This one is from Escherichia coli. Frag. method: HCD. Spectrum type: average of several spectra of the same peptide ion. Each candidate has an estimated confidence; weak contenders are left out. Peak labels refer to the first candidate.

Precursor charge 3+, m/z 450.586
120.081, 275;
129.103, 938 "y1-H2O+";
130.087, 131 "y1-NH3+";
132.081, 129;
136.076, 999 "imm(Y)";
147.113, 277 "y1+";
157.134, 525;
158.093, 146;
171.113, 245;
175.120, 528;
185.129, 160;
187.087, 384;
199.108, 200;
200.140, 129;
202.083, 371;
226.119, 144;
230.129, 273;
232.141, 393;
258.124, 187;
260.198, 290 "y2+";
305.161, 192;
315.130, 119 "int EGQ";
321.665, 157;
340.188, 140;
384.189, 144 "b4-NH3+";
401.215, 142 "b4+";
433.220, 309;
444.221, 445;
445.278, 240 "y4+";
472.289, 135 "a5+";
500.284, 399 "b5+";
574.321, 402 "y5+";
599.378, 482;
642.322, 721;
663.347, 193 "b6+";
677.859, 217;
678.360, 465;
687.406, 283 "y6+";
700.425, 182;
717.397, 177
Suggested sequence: KGSQVYIEGQLK
Reliability: 99%
Theoretical neutral mass: 1348.7351 Da
Backbone bonds with an ion: 7 of 11